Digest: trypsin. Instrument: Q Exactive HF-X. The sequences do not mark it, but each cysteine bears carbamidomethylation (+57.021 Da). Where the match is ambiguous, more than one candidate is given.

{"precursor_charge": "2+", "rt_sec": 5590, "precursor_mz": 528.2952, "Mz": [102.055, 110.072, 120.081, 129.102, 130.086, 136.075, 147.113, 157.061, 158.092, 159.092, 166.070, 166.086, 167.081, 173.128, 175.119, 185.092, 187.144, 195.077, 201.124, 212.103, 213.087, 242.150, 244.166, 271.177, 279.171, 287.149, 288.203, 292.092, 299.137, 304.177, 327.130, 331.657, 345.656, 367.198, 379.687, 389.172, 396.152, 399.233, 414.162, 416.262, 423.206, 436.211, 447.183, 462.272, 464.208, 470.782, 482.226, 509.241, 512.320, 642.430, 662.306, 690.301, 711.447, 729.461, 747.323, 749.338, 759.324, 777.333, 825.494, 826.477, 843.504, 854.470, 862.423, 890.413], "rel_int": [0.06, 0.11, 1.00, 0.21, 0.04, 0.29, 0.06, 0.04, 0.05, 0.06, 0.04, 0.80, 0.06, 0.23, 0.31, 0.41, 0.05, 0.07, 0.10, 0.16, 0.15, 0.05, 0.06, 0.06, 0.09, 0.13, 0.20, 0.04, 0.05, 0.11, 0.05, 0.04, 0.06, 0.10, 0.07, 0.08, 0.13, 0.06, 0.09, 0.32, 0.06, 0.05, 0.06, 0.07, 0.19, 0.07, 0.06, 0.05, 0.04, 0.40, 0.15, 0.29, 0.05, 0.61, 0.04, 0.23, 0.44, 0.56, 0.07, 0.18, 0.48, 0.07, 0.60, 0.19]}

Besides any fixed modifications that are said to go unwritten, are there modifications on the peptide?
No, there is none to report.

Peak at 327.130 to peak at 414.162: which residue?
Measured gap 87.032 versus residue mass 87.032: a match to serine (S).

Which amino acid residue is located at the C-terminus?
R (arginine).

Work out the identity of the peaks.
158.092 (y1-NH3), 175.119 (y1), 185.092 (a2), 195.077 (b2-H2O), 213.087 (b2), 271.177 (y2-NH3), 288.203 (y2), 299.137 (a3), 327.130 (b3), 396.152 (b4-H2O), 399.233 (y3-NH3), 414.162 (b4), 416.262 (y3), 462.272 (y8-NH3++), 470.782 (y8++), 509.241 (b5-H2O), 512.320 (y4-NH3), 642.430 (y5), 711.447 (y6-H2O), 729.461 (y6), 825.494 (y7-H2O), 826.477 (y7-NH3), 843.504 (y7)

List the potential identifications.
DPNSLLQLR (almost certain, 99%)